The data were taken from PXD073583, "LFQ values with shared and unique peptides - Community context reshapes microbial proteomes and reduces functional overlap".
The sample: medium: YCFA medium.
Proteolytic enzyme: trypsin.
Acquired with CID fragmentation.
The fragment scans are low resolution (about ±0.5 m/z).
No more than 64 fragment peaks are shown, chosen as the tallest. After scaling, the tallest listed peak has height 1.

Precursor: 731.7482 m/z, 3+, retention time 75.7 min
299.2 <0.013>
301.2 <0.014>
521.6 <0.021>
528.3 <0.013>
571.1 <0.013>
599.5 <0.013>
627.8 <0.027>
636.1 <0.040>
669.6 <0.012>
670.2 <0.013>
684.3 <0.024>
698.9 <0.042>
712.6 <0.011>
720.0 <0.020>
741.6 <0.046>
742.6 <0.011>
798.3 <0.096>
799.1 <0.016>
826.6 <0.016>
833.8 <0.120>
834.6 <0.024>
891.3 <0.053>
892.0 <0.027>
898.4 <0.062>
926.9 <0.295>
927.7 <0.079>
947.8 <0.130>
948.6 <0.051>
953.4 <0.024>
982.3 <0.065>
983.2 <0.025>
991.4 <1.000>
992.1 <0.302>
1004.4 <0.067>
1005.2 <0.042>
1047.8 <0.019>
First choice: VIEGEALDLIVGSRPLMVPGK (0.99)
Theoretical neutral mass: 2192.2239 Da
Intensity explained: 58%
Bonds covered: 7 of 20
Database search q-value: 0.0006
Residues the ladder does not order: L7-V11, G12-K21
Matched peaks:
  521.6 y10²⁺
  798.3 y15²⁺
  833.8 y16²⁺
  898.4 y17²⁺
  926.9 y18²⁺
  991.4 y19²⁺
  698.9 y20³⁺
  528.3 b5